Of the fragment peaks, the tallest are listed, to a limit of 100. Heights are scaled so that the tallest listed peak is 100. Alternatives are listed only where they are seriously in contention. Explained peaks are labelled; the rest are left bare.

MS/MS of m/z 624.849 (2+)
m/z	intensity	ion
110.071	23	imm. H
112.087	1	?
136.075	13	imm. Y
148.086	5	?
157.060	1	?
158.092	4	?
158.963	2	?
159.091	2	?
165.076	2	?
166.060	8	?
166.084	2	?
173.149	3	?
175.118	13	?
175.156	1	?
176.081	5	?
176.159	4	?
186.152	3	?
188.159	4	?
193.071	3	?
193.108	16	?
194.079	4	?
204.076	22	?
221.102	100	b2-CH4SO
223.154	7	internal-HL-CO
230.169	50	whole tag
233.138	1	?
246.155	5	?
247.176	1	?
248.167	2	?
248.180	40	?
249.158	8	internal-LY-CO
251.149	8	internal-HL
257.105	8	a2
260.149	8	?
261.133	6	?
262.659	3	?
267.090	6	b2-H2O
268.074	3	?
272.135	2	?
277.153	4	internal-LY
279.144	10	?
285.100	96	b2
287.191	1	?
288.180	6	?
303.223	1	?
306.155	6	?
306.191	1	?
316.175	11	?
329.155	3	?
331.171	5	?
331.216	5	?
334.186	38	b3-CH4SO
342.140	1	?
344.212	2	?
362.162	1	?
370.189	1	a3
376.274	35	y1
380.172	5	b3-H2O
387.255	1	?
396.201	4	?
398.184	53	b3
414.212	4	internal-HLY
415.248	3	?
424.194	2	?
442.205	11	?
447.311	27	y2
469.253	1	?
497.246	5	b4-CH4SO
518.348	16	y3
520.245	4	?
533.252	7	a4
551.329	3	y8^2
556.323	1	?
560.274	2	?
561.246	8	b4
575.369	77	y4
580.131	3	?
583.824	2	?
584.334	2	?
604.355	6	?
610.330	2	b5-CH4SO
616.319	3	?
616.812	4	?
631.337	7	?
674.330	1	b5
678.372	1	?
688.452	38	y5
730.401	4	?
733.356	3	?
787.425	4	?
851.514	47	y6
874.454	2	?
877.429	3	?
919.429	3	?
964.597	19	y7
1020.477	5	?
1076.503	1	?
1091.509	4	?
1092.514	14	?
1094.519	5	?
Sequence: M(+15.99)HLYLGAAK(+229.16)
Assignment confidence: 0.98
PTMs: oxidation on M1 and a TMT 6/10/11-plex tag on K9; Cleavages seen: 8 of 8; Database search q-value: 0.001; Order taken from the database: none

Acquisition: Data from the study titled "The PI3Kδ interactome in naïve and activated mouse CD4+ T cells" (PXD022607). Sample origin: Mus musculus. The protease here was trypsin. The spectra come from Q Exactive Plus, and fragmentation was by HCD.